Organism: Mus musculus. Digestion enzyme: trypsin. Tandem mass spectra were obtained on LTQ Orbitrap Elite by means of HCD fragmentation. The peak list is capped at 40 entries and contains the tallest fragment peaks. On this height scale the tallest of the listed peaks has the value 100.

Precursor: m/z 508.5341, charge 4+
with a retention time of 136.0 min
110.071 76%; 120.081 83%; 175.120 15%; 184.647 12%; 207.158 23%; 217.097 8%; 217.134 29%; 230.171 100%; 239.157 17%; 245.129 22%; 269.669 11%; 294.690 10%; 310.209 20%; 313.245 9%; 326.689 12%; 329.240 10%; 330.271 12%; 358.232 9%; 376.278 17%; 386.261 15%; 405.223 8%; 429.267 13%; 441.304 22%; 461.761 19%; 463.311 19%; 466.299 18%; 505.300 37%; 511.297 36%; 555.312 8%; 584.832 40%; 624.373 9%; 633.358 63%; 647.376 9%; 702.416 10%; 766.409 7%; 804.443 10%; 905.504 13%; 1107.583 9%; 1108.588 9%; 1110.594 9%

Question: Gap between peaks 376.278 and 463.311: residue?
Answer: The residue mass of serine (S) is 87.032, which matches the gap of 87.033.

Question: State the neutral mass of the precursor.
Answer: Neutral mass = 4 × (m/z − 1.00728) = 2030.107 Da.

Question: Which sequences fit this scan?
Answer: M[+15.9949]K[+229.1629]FNPFVTSDRSK[+229.1629] [0.99]

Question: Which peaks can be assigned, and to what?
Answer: {"imm(F)": 120.081, "int. PF-CO": 217.134, "cleaved tag": 230.171, "int. PF": 245.129, "y3++": 310.209, "b3++": 326.689, "y1": 376.278, "b2-CH4SO": 441.304, "y6++": 461.761, "y2": 463.311, "b2": 505.300, "y7++": 511.297, "b7++": 555.312, "y8++": 584.832, "a3": 624.373, "y9++": 633.358, "b4-CH4SO": 702.416, "b4": 766.409, "y5-NH3": 804.443, "y6-NH3": 905.504}